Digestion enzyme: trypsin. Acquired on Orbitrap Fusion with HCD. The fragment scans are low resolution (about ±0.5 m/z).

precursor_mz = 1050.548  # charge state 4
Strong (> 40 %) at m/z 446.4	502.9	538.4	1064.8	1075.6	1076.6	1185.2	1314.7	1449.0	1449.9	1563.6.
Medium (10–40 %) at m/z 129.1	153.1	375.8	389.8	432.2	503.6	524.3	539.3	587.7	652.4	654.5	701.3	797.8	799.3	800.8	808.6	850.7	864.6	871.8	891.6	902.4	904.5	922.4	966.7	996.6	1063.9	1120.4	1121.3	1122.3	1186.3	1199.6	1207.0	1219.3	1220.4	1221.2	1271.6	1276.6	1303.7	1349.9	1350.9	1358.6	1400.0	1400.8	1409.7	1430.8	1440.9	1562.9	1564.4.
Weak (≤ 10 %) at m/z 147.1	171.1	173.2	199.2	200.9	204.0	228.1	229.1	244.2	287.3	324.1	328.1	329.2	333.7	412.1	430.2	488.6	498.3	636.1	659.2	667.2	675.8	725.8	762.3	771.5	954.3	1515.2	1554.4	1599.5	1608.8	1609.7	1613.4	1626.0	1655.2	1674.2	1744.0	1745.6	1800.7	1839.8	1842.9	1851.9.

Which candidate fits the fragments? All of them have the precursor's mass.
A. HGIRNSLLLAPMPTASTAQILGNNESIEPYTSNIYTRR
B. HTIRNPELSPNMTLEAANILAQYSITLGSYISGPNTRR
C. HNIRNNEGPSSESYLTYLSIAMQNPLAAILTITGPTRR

A (HGIRNSLLLAPMPTASTAQILGNNESIEPYTSNIYTRR).

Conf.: confident
Fragment ions:
m/z 389.8: b7^2
m/z 432.2: y3
m/z 446.4: b8^2
m/z 502.9: b9^2
m/z 538.4: b10^2
m/z 636.1: y10^2
m/z 652.4: b12^2
m/z 891.6: b8
m/z 1063.9: b30^3 or y18^2
m/z 1075.6: b10
m/z 1120.4: y19^2
m/z 1122.3: b22^2
m/z 1220.4: y21^2
m/z 1303.7: b12
m/z 1349.9: y24^2
m/z 1449.0: y26^2
m/z 1562.9: y28^2
m/z 1655.2: y30^2
m/z 1744.0: b17-NH3
m/z 1842.9: y15